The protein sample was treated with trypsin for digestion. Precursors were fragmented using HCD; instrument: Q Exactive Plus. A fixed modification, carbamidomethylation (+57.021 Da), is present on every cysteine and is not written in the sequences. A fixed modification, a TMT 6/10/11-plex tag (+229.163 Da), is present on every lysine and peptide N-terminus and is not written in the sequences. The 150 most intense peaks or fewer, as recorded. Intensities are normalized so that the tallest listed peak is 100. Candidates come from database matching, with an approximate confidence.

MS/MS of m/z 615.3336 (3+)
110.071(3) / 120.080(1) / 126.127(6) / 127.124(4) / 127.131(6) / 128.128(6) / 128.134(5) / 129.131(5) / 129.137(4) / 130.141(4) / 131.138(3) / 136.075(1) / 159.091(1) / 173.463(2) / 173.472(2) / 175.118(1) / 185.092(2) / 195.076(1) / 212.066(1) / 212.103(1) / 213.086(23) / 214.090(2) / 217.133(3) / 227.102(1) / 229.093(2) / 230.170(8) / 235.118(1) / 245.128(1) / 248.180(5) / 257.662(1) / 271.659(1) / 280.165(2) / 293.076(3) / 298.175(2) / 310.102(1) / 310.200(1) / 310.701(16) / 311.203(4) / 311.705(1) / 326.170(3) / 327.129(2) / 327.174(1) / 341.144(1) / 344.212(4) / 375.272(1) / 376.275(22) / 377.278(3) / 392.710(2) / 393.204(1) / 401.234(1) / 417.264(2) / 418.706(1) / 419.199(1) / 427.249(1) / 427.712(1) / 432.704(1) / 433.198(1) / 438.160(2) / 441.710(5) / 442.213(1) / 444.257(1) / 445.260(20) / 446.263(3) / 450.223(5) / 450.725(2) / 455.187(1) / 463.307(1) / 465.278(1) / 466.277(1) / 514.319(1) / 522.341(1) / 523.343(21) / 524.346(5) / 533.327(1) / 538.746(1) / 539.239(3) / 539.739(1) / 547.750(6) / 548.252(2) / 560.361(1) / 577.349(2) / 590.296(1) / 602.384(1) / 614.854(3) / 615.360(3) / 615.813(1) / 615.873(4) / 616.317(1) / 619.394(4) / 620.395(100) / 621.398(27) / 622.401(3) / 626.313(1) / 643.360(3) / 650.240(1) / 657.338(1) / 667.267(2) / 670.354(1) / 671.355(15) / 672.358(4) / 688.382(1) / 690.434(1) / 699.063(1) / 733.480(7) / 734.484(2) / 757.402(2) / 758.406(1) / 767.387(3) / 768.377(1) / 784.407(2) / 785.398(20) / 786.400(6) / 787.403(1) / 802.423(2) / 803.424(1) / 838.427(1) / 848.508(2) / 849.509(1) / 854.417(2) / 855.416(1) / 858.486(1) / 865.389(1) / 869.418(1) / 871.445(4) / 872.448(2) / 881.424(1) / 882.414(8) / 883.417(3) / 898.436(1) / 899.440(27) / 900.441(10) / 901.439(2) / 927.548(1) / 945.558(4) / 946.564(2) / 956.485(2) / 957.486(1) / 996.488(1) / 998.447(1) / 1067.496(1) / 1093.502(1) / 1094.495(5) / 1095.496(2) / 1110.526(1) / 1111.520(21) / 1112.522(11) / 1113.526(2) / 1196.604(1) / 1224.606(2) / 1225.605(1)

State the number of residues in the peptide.
Length: 12 residues.

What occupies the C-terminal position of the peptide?
It is lysine (K).

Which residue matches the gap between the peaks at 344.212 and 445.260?
The distance between the peaks is 101.048, which fits the residue mass of threonine (T), 101.048.

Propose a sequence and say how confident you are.
NTPENNPDIPFK
Confidence in the match: 0.99
Other candidates: n/a

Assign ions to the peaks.
120.08 -> imm(F) | 126.13 -> tag reporter | 127.12 -> tag reporter | 127.13 -> tag reporter | 128.13 -> tag reporter | 128.13 -> tag reporter | 129.13 -> tag reporter | 129.14 -> tag reporter | 130.14 -> tag reporter | 131.14 -> tag reporter | 185.09 -> internal PD-CO | 212.10 -> internal NP | 213.09 -> internal PD | 214.09 -> internal PD iso1 | 217.13 -> internal PF-CO | 227.10 -> internal PE | 229.09 -> internal NN | 230.17 -> whole tag | 245.13 -> internal PF | 310.70 -> y_3^2 | 311.20 -> y_3^2 iso1 | 311.71 -> y_3^2 iso2 | 326.17 -> internal PDI | 327.13 -> internal NPD | 327.17 -> internal PDI iso1 | 341.14 -> internal PEN | 344.21 -> b_1 | 376.28 -> y_1 | 377.28 -> y_1 iso1 | 417.26 -> a_2 | 427.25 -> b_2-H2O | 445.26 -> b_2 | 446.26 -> b_2 iso1 | 455.19 -> internal PENN | 514.32 -> a_3 | 523.34 -> y_2 | 524.35 -> y_2 iso1 | 602.38 -> y_3-H2O | 620.40 -> y_3 | 621.40 -> y_3 iso1 | 622.40 -> y_3 iso2 | 643.36 -> a_4 | 667.27 -> internal PENNPD | 671.36 -> b_4 | 672.36 -> b_4 iso1 | 733.48 -> y_4 | 734.48 -> y_4 iso1 | 757.40 -> a_5 | 758.41 -> a_5 iso1 | 767.39 -> b_5-H2O | 768.38 -> b_5-NH3 | 785.40 -> b_5 | 786.40 -> b_5 iso1 | 787.40 -> b_5 iso2 | 848.51 -> y_5 | 849.51 -> y_5 iso1 | 871.45 -> a_6 | 872.45 -> a_6 iso1 | 881.42 -> b_6-H2O | 882.41 -> b_6-NH3 | 883.42 -> b_6-NH3 iso1 | 899.44 -> b_6 | 900.44 -> b_6 iso1 | 901.44 -> b_6 iso2 | 927.55 -> y_6-H2O | 945.56 -> y_6 | 946.56 -> y_6 iso1 | 996.49 -> b_7 | 1093.50 -> b_8-H2O | 1094.50 -> b_8-NH3 | 1095.50 -> b_8-NH3 iso1 | 1111.52 -> b_8 | 1112.52 -> b_8 iso1 | 1113.53 -> b_8 iso2 | 1196.60 -> a_9 | 1224.61 -> b_9 | 1225.61 -> b_9 iso1
Apparently also in the isolation window: ENPSIADPVLNSK, charge 3, m/z 614.68; its peaks: 463.31 -> y_2 | 577.35 -> y_3 | 657.34 -> b_4 | 690.43 -> y_4 | 956.49 -> b_7